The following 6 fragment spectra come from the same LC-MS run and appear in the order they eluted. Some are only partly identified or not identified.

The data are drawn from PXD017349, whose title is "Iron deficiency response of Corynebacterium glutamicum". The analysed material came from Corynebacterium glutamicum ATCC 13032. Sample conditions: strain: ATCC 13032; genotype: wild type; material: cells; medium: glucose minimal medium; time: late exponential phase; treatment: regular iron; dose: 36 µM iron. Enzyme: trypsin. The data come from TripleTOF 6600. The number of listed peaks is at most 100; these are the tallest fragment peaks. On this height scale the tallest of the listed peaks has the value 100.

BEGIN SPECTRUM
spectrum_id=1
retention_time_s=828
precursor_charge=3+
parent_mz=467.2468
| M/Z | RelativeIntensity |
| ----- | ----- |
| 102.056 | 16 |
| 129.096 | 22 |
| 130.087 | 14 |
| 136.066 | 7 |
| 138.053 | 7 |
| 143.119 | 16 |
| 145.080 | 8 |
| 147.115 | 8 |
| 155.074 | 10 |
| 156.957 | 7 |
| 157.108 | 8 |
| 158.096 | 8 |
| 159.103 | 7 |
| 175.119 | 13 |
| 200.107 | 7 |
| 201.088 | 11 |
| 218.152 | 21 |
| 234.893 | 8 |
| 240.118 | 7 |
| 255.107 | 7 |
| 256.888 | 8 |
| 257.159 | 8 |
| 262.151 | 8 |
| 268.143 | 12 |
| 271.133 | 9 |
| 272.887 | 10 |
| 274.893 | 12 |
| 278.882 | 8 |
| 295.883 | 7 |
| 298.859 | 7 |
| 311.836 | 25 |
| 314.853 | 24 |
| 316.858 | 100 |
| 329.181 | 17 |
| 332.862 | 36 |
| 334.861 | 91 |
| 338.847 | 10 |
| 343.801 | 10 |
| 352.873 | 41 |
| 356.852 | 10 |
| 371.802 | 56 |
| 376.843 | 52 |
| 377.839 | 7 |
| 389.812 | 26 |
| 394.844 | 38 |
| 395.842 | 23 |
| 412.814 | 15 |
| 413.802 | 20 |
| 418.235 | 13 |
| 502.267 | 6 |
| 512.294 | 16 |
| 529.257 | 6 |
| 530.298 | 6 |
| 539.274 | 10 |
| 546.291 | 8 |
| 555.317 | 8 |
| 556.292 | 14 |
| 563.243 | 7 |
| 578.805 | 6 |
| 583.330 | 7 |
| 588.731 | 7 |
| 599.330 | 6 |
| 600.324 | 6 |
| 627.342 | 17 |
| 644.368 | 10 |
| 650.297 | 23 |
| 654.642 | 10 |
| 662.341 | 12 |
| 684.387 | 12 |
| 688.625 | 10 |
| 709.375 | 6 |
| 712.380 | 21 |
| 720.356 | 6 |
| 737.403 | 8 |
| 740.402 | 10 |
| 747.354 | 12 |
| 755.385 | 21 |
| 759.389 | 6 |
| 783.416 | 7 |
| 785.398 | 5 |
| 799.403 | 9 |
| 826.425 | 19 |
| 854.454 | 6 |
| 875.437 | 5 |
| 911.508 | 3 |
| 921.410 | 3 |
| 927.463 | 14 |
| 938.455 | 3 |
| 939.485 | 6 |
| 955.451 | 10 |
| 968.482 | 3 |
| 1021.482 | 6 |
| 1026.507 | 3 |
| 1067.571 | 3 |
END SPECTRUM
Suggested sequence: GGIQRAEAAQAEAK
Conf.: 0.90
Runners-up: none
Intensity explained: 14%; Cleavages seen: 8 of 13
Peak annotations:
- 102.056: immonium E
- 130.087: y1-NH3+
- 147.115: y1+
- 218.152: y2+
- 329.181: y3-H2O+
- 418.235: y4+
- 512.294: b5+
- 529.257: y5-NH3+
- 546.291: y5+
- 583.330: b6+
- 599.330: y6-H2O+
- 684.387: a7+
- 712.380: b7+
- 783.416: b8+
- 799.403: y8-H2O+
- 854.454: b9+

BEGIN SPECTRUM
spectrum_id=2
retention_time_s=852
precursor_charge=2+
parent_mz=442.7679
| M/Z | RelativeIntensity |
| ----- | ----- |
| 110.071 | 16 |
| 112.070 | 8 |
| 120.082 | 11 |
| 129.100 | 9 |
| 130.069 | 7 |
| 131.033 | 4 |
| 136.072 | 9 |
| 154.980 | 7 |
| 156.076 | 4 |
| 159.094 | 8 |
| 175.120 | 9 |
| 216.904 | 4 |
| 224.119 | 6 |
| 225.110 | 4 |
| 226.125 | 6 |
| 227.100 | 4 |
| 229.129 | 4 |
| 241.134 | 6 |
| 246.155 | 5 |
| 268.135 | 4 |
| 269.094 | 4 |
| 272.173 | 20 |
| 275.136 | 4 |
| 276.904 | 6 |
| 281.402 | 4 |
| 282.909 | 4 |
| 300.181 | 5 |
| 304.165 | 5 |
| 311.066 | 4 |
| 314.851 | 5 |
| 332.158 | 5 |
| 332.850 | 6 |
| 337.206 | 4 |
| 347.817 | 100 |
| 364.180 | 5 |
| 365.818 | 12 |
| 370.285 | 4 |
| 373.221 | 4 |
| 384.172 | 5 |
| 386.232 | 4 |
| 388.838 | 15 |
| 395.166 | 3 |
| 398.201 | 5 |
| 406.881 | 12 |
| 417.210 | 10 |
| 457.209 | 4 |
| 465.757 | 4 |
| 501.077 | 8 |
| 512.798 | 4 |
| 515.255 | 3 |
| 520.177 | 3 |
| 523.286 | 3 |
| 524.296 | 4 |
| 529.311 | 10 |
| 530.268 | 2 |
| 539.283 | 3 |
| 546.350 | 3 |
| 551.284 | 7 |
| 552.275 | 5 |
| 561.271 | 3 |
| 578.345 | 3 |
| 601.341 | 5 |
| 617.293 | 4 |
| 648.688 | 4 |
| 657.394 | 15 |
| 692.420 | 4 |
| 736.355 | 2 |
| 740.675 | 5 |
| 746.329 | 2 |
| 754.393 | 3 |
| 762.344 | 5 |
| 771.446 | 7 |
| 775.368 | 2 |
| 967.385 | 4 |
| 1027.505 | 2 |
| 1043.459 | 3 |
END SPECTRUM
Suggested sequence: KIKNEPR
Conf.: 0.70
Runners-up: IKKNEPR, 0.10; anything else, 0.20
Peak annotations for the leading candidate:
- 175.120: y1+
- 272.173: y2+
- 370.285: b3+
- 515.255: y4+
- 692.420: b6-H2O+

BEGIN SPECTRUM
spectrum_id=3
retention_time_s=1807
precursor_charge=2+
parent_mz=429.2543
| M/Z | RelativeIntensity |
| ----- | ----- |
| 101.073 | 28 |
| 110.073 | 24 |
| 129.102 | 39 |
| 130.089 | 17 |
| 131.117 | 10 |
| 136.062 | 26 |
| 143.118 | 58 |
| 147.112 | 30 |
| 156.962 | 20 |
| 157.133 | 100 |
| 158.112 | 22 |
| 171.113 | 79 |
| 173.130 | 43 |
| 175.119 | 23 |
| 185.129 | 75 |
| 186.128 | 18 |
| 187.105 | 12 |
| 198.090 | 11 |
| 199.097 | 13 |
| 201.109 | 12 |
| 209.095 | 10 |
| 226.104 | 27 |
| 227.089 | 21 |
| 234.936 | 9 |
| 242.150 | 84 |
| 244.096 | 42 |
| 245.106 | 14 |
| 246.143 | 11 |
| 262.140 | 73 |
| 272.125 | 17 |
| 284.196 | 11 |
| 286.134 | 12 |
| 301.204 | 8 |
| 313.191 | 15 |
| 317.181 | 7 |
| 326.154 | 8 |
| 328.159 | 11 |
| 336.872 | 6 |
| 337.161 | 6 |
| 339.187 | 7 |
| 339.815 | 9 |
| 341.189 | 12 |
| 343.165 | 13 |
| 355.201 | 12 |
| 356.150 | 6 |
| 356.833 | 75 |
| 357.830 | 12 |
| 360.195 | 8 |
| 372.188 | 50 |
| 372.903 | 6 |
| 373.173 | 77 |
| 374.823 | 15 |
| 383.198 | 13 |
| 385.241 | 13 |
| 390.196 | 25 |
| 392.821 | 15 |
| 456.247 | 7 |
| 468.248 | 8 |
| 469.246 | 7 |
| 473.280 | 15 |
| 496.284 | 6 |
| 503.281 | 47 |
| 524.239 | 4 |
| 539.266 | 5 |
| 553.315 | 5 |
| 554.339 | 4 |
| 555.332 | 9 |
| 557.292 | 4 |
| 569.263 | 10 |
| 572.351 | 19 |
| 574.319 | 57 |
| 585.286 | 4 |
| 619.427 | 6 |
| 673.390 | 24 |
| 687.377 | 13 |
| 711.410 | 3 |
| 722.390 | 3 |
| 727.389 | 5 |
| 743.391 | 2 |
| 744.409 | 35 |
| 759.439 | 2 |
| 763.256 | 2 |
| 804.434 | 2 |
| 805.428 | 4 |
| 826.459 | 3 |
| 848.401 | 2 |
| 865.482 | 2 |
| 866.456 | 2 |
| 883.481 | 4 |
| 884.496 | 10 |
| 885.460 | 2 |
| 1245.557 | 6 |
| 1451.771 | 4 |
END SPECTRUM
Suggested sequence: LAVALQDK
Conf.: 0.90
Runners-up: none
Intensity explained: 40%; Cleavages seen: 6 of 7
Peak annotations:
- 129.102: y1-H2O+
- 147.112: y1+
- 157.133: a2+
- 185.129: b2+
- 242.150: internal AVA
- 262.140: y2+
- 284.196: b3+
- 372.188: y3-H2O+
- 373.173: y3-NH3+
- 390.196: y3+
- 503.281: y4+
- 557.292: y5-NH3+
- 574.319: y5+
- 673.390: y6+
- 711.410: b7+
- 727.389: y7-NH3+

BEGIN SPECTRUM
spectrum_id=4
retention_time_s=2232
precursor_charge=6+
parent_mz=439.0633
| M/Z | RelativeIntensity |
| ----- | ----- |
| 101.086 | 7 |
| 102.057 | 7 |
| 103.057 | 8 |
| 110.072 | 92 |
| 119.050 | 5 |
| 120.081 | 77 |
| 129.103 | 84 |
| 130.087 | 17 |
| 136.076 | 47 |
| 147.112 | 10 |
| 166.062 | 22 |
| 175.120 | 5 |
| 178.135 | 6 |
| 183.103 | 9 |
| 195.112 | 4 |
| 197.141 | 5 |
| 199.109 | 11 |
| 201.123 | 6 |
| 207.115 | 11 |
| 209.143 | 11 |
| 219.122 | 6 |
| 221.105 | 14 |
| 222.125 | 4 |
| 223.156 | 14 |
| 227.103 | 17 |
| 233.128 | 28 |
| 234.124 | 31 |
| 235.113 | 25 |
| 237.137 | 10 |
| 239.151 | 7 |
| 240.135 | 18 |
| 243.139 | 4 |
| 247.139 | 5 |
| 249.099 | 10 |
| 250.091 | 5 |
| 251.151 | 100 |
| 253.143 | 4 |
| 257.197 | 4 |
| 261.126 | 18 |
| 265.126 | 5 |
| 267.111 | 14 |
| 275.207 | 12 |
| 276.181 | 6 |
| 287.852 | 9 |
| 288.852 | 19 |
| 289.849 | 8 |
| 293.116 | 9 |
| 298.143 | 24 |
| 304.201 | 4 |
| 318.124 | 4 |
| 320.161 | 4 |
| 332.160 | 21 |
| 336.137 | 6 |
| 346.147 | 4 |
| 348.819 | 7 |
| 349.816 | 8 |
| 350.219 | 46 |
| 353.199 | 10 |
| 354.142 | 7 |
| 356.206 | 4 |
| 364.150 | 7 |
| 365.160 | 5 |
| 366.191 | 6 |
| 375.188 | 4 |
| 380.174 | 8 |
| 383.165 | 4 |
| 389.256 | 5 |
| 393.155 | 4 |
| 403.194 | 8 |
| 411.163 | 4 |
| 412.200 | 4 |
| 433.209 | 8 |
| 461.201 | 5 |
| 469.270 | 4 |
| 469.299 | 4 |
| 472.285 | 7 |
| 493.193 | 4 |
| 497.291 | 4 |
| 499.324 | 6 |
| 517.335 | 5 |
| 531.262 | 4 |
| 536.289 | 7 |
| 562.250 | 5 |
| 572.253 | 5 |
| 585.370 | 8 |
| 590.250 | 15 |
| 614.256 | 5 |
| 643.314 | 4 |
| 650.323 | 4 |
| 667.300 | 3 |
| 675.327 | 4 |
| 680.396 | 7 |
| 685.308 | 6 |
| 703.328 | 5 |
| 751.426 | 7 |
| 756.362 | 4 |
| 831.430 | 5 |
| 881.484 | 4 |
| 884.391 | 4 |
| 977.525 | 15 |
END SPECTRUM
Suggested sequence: LHVFSGSEHPYAAQKPEAYEIKK
Conf.: 0.90
Runners-up: none
Intensity explained: 49%; Cleavages seen: 10 of 22
Peak annotations:
- 110.072: immonium H
- 120.081: immonium F
- 129.103: y1-H2O+
- 130.087: y1-NH3+
- 136.076: immonium Y
- 147.112: y1+
- 223.156: a2+
- 251.151: b2+
- 257.197: y2-H2O+
- 275.207: y2+
- 332.160: b9+++
- 350.219: b3+
- 354.142: internal SEH
- 364.150: internal EAY
- 403.194: internal PYAA
- 411.163: internal GSEH
- 461.201: internal PEAY
- 493.193: internal EAYE
- 497.291: b4+
- 499.324: y4-H2O+
- 517.335: y4+
- 680.396: y5+
- 703.328: internal PEAYEI
- 751.426: y6+
- 977.525: y8+

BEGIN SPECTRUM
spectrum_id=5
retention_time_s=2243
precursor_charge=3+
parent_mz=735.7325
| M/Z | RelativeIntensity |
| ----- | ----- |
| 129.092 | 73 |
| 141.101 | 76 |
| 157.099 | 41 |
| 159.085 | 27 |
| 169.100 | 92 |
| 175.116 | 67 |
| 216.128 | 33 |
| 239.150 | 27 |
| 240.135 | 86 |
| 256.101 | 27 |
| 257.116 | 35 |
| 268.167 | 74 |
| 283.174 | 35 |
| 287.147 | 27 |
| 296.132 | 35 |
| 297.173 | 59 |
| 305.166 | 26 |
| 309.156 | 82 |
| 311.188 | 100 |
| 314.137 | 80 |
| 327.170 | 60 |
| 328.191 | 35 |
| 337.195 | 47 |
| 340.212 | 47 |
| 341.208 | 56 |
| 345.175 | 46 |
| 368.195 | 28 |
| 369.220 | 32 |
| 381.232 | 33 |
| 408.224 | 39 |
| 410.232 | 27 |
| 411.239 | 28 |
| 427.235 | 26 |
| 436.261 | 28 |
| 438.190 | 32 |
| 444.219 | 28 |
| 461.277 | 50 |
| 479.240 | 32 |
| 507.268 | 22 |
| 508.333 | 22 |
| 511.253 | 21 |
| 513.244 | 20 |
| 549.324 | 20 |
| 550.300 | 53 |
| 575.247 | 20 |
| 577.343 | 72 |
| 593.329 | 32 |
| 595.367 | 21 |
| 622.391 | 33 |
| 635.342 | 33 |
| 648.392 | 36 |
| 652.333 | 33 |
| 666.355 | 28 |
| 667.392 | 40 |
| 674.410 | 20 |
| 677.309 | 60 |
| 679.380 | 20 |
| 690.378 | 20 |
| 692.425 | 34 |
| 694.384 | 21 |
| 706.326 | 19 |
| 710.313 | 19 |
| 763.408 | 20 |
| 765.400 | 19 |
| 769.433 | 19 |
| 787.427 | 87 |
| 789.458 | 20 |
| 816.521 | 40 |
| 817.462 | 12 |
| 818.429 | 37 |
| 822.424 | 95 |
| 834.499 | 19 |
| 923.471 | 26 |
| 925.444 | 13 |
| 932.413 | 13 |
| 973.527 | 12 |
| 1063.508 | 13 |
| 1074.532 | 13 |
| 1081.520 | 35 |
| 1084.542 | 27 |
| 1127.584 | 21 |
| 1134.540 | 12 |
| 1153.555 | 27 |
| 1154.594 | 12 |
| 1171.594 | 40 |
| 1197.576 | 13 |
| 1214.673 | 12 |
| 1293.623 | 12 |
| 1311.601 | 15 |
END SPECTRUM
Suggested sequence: QKAPAVAPAVTPTDAPAASVQSK
Conf.: 0.90
Runners-up: none
Intensity explained: 19%; Cleavages seen: 7 of 22
Peak annotations:
- 239.150: b2-H2O+
- 240.135: b2-NH3+
- 345.175: y3-NH3+
- 408.224: b4-NH3+
- 461.277: y4+
- 577.343: b6-H2O+
- 595.367: b6+
- 648.392: b7-H2O+
- 690.378: y7+
- 769.433: y8-H2O+
- 787.427: y8+
- 817.462: b9-NH3+
- 834.499: b9+
- 1074.532: y11+
- 1171.594: y12+
- 1214.673: b13-H2O+

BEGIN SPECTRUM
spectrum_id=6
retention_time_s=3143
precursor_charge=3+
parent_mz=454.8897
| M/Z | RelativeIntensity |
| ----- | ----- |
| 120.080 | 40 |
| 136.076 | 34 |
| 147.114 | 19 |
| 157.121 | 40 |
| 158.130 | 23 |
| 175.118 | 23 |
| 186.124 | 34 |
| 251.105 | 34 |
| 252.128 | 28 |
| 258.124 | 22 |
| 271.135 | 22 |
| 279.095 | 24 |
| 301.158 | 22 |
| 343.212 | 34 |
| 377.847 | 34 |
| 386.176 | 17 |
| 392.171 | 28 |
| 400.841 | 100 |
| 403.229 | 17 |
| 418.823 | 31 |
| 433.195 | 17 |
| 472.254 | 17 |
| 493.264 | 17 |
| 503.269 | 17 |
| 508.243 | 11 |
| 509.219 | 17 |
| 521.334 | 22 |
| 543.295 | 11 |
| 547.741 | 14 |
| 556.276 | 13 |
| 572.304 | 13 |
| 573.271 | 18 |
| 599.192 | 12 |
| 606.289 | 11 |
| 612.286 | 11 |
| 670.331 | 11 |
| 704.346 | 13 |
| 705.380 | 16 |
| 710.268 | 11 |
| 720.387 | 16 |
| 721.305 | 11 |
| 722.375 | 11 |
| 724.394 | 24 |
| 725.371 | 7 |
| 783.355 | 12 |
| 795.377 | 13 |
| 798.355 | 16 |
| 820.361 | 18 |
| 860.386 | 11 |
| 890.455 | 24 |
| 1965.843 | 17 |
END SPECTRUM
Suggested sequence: DYIDAELAEPAR
Conf.: 0.90
Runners-up: none
Intensity explained: 18%; Cleavages seen: 5 of 11
Peak annotations:
- 136.076: immonium Y
- 175.118: y1+
- 251.105: a2+
- 279.095: b2+
- 343.212: y3+
- 472.254: y4+
- 543.295: y5+
- 820.361: b7+